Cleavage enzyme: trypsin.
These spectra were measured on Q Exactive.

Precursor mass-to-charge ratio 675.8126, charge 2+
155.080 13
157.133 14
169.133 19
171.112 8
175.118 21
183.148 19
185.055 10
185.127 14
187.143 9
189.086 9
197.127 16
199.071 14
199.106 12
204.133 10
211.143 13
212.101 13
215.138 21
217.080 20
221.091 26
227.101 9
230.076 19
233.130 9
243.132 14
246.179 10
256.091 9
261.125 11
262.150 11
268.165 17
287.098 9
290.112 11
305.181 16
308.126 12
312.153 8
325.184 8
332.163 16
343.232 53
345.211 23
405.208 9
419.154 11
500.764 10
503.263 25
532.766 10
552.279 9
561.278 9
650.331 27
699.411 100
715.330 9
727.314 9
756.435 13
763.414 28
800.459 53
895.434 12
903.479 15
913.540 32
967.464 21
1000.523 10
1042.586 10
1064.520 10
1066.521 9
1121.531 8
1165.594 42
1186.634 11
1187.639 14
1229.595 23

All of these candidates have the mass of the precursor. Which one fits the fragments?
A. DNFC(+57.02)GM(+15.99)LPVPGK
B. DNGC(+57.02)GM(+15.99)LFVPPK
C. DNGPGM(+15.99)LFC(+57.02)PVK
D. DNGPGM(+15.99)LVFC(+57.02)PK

C - DNGPGM(+15.99)LFC(+57.02)PVK. Count the b and y ions that match: 4 for A, 6 for B, 12 for C and 9 for D.

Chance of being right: 99%
Identified fragments: y3+ = 343.232 | y6+ = 763.414 | y5+ = 650.331 | y4+ = 503.263 | y8+ = 967.464 | b2+ = 230.076 | int(GPG) = 212.101 | y9+ = 1064.520 | y2+ = 246.179 | y9-CH4SO+ = 1000.523 | y9++ = 532.766 | y9-CH4SO++ = 500.764 | b3+ = 287.098 | y10++ = 561.278 | y10+ = 1121.531